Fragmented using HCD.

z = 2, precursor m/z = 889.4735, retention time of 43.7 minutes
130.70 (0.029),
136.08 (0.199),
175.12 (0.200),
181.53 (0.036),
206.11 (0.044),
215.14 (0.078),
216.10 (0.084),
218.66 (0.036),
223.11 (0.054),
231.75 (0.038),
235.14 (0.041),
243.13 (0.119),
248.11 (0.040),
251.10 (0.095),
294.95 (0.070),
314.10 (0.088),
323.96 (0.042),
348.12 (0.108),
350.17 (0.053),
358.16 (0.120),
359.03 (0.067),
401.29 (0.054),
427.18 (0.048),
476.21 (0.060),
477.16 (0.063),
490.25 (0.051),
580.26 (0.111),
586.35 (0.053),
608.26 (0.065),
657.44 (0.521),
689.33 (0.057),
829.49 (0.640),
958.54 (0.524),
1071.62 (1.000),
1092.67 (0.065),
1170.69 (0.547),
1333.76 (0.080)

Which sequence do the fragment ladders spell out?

A neutral mass of 1776.932 Da follows from the precursor at m/z 889.4735 with charge 2+.

y-ion ladder, read starting at the C-terminus, from H2O plus a proton (19.018):
y1 175.12: +156.10 = R
y3 401.29: +226.17 = tentatively L/I + L/I
y5 657.44: +256.15 = a mass that would fit K + Q
y7 829.49: +172.05 = a mass that would fit D + G
y8 958.54: +129.05 = E
y9 1071.62: +113.08 = L/I
y10 1170.69: +99.07 = V
y11 1333.76: +163.07 = Y
MH+ exceeds the last y ion by 444.18, corresponding to a gap that this step does not resolve

b ladder from the N-terminus, baseline proton = 1.007:
b2 243.13: +242.12 = a mass that would fit E + L/I, or K + N
b3 358.16: +115.03 = D
b5 608.26: +250.10 = a mass that would fit S + Y

The complement of y 1333.76 lies 87.03 from b 358.16: S

Sequence with mass gaps: <242.12>DSYVLE<172.05><256.15><226.17>R. Any L could be I.

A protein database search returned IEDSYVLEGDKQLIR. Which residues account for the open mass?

242.12 = IE (calculated 242.127)
172.05 = GD (calculated 172.048)
256.15 = KQ (calculated 256.154)
226.17 = LI (calculated 226.168)
The whole peptide comes to 1776.926 Da, against 1776.932 measured.

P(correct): 99%
Interpreted peaks:
- y9, 1071.62
- y7, 829.49
- y10, 1170.69
- y8, 958.54
- y5, 657.44
- y1, 175.12
- imm Y, 136.08
- b3, 358.16
- b2, 243.13
- a5, 580.26
- int. SY, 251.10
- y11, 1333.76
- a2, 215.14
- b5, 608.26
- b12^2, 689.33
- int. SY-28, 223.11
- y3, 401.29
- int. SYV, 350.17
- b4-18, 427.18